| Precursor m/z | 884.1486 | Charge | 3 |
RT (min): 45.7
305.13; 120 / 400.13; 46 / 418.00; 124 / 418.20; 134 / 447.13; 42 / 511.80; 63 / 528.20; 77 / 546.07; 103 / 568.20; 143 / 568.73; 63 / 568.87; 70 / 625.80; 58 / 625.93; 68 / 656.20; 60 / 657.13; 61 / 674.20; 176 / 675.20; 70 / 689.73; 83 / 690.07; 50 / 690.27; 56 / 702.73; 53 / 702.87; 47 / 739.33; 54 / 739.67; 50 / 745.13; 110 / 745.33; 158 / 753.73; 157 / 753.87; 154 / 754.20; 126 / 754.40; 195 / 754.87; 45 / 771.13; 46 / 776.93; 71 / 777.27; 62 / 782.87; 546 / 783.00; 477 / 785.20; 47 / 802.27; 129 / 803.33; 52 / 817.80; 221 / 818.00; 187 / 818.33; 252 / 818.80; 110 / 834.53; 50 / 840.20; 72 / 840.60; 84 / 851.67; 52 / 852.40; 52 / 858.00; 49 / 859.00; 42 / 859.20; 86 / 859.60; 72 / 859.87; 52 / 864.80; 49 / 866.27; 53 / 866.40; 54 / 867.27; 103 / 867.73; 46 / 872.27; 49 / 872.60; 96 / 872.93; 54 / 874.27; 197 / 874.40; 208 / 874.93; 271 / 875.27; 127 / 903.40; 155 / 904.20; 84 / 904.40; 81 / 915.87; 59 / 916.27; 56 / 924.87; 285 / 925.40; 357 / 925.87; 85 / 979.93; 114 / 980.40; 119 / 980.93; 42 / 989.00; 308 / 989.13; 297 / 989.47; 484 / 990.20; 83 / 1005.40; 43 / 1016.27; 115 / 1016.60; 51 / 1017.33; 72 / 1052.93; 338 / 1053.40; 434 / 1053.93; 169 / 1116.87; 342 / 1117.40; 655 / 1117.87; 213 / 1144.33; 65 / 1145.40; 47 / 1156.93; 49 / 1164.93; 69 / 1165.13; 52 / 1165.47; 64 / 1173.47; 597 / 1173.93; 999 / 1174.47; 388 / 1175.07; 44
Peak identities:
305.13	y3 +N(deam)GN
418.20	y4 +L
546.07	y5 +Q
674.20	y6 +Q
802.27	y7 +Q
903.40	y8 +T
1016.60	y9 +L
753.87	b8^2
818.33	b9^2 +Q
874.93	b10^2 +L
925.40	b11^2 +T
989.47	b12^2 +Q
1053.40	b13^2 +Q
1117.40	b14^2 +Q
1173.93	b15^2 +L
675.20	y6 M+1
803.33	y7 M+1
Sequence: (tmtpro)-GK(tmtpro)VEIDQQQLTQQQLN(deam)GN
P(correct): 85%
Lower-ranked matches: (tmtpro)-GK(tmtpro)VEIDQQQLTQQQLNGN(deam) - 10%
Too few site-determining ions to place the modification firmly.
Formula: C100[13C]14H190N28[15N]4O39 | Calculated monoisotopic mass: 2649.4219 Da | Precursor error: +0.8 ppm | Matched intensity: 32% | Bonds covered: 8 of 17 | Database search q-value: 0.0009 | Protein: PHD finger protein 6 (PHF6, Q8IWS0) | Position in protein: 348-365 | Species: Homo sapiens | Neutral mass: 2649.424 Da

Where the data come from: The sample is from Homo sapiens. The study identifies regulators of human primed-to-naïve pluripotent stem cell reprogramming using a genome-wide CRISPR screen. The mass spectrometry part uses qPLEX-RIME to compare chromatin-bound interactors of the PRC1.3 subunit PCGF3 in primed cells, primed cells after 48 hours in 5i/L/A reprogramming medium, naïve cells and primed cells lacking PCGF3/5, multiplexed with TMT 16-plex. Experimental condition: material: pluripotent stem cell chromatin; extract: anti-PCGF3+5 chromatin immunoprecipitation (RIME). Digested with trypsin. Instrument: Orbitrap Fusion Lumos (fragmentation by CID). Fragment m/z values are accurate only to about 0.5.